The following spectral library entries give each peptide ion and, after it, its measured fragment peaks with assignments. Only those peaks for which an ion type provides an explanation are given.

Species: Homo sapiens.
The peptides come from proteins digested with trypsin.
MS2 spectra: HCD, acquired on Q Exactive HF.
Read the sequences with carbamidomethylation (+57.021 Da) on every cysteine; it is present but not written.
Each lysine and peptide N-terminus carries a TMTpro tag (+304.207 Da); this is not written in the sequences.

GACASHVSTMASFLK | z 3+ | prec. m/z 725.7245
110.072 100 H immonium
120.081 2 F immonium
197.104 7 int SH-CO
209.140 5 int HV-CO
225.099 3 int SH
237.135 4 int HV
305.215 11 whole tag
324.166 2 int SHV
362.236 3 b1+
433.274 6 b2+
435.715 38 b6-H2O++
444.720 87 b6++
451.320 62 y1+
494.254 40 b7++
528.765 20 b8-H2O++
537.771 24 b8++
564.405 37 y2+
579.289 35 b9-H2O++
588.295 13 b9++
593.304 10 b3+
636.351 3 a4+
644.809 9 b10-H2O++
653.816 5 b10++
664.342 24 b4+
680.325 2 b11-H2O++
689.334 8 b11++
711.474 21 y3+
723.380 6 a5+
723.844 10 b12-H2O++
732.850 3 b12++
733.363 25 b5-H2O+
751.374 78 b5+
780.497 3 y4-H2O+
798.506 36 y4+
860.439 4 a6+
869.544 24 y5+
870.427 2 b6-H2O+
888.433 10 b6+
987.501 3 b7+
1000.586 11 y6+
1101.632 8 y7+
1170.654 2 y8-H2O+
1188.665 18 y8+
1287.729 3 y9+
How sure: 0.99